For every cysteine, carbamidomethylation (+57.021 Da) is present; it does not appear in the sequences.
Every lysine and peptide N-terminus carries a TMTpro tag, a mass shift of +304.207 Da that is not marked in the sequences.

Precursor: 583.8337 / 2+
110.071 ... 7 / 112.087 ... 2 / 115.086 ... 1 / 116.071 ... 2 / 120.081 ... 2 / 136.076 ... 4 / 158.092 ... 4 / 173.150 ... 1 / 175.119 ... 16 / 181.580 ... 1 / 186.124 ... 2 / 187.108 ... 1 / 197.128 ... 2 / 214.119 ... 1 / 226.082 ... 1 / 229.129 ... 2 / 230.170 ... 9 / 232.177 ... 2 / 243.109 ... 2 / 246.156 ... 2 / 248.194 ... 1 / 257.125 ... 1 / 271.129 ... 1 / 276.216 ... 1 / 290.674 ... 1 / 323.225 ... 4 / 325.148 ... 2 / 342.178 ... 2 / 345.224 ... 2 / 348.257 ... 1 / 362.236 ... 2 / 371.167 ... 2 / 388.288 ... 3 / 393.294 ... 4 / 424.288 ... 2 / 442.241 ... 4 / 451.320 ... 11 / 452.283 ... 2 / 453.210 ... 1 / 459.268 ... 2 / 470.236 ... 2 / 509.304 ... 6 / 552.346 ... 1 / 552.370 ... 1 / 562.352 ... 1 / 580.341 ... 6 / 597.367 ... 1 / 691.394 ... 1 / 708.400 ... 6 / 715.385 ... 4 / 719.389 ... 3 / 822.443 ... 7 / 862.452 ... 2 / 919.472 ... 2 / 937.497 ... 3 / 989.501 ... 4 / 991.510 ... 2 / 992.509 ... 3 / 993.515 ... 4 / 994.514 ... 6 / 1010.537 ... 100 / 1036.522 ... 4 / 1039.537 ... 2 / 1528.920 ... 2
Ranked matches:
1) FGAQNVAR | 99%
Chemical formula: C45[13C]7H84N14[15N]2O14
Precursor error: +0.0 ppm
Cleavages seen: 7 of 7
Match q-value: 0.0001
Source protein: Telomeric repeat-binding factor 2-interacting protein 1 (Terf2ip, Q91VL8)
Protein positions: 379-386
Stretches of unproven order: none
Explained peaks: 175.119 (y1), 246.156 (y2), 345.224 (y3), 459.268 (y4), 715.385 (y7), 452.283 (b1), 509.304 (b2), 580.341 (b3), 708.400 (b4), 822.443 (b5), 158.092 (y1-17), 229.129 (y2-17), 442.241 (y4-17), 424.288 (a1), 552.346 (a3), 257.125 (int. GAQ), 342.178 (int. QNV), 371.167 (int. GAQN), 112.087 (immonium R-17), 120.081 (immonium F)

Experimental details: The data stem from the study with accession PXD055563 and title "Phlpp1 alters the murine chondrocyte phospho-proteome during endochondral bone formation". Species of origin: Mus musculus. Recorded for this sample: material: chondrocytes; extract: total protein (unenriched); fraction: 07. Enzyme used for proteolysis: trypsin. Spectrometer: Orbitrap Fusion Lumos.